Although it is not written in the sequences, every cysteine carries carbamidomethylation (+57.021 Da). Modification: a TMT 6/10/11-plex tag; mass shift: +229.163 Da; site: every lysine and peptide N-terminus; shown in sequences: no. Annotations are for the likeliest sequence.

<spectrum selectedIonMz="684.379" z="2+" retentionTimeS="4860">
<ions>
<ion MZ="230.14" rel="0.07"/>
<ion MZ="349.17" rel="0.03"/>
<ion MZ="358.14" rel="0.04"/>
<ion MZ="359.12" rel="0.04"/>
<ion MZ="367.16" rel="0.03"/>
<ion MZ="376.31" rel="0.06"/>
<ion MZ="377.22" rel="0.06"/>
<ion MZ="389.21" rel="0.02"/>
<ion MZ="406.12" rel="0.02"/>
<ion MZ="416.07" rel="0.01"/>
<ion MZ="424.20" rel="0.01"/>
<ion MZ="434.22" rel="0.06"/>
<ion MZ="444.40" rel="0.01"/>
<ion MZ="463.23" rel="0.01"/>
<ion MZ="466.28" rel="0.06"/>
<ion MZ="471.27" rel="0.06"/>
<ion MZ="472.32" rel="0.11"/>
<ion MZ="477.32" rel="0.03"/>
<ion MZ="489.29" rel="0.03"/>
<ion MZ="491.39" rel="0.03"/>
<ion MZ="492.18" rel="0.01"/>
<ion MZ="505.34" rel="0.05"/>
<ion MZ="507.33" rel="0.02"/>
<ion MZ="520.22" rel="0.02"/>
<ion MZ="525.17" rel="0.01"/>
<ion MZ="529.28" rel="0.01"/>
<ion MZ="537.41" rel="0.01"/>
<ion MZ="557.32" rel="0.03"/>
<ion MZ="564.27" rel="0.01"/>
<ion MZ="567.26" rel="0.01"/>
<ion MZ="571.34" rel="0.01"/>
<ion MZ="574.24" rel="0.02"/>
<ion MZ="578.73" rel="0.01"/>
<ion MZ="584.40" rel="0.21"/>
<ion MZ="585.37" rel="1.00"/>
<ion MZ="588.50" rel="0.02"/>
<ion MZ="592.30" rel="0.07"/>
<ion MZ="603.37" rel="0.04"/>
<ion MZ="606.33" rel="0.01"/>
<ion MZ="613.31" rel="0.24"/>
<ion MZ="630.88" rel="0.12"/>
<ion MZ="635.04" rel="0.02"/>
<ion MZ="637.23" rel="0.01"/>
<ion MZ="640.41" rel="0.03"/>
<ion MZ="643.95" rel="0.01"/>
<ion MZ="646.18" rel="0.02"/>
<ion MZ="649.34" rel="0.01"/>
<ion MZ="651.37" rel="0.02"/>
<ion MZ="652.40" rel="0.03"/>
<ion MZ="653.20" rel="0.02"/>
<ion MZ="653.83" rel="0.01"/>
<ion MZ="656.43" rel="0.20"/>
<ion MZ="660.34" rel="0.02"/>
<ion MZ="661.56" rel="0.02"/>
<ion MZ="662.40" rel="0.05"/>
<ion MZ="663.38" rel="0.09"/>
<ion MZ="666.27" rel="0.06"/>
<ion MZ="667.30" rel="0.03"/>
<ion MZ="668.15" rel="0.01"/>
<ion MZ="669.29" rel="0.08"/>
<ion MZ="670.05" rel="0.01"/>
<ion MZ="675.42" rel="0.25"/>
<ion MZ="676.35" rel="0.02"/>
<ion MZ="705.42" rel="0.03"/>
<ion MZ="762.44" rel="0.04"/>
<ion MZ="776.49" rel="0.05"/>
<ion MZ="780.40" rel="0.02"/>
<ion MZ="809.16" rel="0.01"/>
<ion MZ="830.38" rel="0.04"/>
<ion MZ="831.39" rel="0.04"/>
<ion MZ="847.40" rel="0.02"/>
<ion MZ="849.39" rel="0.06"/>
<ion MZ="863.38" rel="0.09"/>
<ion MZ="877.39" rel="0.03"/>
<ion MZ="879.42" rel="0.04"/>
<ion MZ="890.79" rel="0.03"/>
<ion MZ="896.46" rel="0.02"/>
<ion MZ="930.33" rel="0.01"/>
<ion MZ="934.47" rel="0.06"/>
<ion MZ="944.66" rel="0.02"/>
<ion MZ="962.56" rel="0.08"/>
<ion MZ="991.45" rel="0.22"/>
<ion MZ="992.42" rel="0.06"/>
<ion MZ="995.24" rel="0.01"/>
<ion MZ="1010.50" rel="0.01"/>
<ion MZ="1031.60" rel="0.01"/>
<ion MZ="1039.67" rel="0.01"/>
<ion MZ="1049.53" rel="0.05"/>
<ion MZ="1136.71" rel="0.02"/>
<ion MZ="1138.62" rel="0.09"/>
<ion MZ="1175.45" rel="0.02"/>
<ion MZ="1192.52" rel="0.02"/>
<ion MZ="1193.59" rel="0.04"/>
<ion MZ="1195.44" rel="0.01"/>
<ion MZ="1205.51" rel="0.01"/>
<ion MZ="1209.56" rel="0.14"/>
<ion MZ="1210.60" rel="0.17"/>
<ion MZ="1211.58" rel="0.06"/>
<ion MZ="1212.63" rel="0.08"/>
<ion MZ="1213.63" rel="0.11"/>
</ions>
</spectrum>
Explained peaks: 663.38 = y7, 776.49 = y8 +L, 863.38 = y9 +S, 934.47 = y10 +A, 991.45 = y11 +G, 377.22 = b1 +F, 434.22 = b2 +G, 505.34 = b3 +A, 592.30 = b4 +S, 705.42 = b5 +L, 762.44 = b6 +G, 849.39 = b7 +S, 962.56 = b8 +L, 1049.53 = b9 +S, 1193.59 = b11 +SG, 574.24 = b4-H2O, 944.66 = b8-H2O, 349.17 = a1, 477.32 = a3, 675.42 = parent-H2O^2, 992.42 = y11+i
Best candidate: FGASLGSLSSGR
Assignment confidence: 99%
Runners-up: n/a
PTMs: only the fixed ones | Monoisotopic mass: 1366.7408 Da | Explained intensity: 26% | Observed mass: 1366.743 Da

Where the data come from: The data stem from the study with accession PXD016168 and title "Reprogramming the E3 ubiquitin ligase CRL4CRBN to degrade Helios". This one is from Homo sapiens. Conditions of this sample: run type: fraction series; strain: Jurkat; material: cells; health: T-cell acute lymphoblastic leukemia cell line; time: 4 hours; tmt channels: vehicle (DMSO) x3, ALV1 1 µM, ALV2 1 µM; fraction: 5. The proteins were cleaved with trypsin. Fragmentation by CID; spectra measured on Orbitrap Fusion Lumos. The fragment scans are low resolution (about ±0.5 m/z).